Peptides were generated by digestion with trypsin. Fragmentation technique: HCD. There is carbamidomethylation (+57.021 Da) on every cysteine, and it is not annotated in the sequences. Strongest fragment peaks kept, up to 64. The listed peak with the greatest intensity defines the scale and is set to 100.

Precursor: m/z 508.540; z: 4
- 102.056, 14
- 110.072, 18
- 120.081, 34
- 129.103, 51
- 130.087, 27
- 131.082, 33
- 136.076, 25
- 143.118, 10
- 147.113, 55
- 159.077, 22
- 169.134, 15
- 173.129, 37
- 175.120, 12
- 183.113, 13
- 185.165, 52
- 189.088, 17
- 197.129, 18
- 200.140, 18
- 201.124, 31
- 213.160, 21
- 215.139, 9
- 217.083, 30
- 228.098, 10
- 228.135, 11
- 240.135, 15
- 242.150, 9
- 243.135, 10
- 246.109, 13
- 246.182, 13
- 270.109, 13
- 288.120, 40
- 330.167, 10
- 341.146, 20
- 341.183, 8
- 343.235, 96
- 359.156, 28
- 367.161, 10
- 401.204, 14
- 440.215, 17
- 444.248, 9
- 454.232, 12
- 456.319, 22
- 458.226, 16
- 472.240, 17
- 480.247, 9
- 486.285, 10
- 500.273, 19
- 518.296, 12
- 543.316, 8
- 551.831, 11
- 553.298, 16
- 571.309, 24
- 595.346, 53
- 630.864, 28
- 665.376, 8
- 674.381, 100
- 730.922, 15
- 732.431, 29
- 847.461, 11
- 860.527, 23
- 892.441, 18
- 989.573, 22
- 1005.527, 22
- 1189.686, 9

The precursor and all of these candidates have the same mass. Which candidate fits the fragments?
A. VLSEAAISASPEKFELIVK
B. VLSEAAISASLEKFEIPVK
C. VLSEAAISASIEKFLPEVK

B. The number of matched b and y ions is 11 for A, 16 for B and 14 for C.

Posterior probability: 99%
Fragment matches: immonium E 102.056, immonium F 120.081, y1-H2O 129.103, y1-NH3 130.087, int(SA-CO) 131.082, y1 147.113, int(SA) 159.077, int(PV-CO) 169.134, int(LS-CO) 173.129, int(LS-H2O) 183.113, a2 185.165, int(SE-CO) 189.088, int(PV) 197.129, int(LS) 201.124, b2 213.160, int(LE-CO) 215.139, int(SE) 217.083, int(SAS-H2O) 228.098, int(LE) 243.135, int(SAS) 246.109, y2 246.182, int(SEA-H2O) 270.109, int(SEA) 288.120, int(LSE) 330.167, y3 343.235, int(SEAA) 359.156, int(LSEA) 401.204, y4 456.319, y8-H2O++ 486.285, b5 500.273, int(LEKF) 518.296, y9-NH3++ 543.316, y9++ 551.831, b6-H2O 553.298, b6 571.309, y10++ 595.346, y11++ 630.864, y12-H2O++ 665.376, y12++ 674.381, y13++ 730.922, y6 732.431, y7 860.527, y8 989.573, y10 1189.686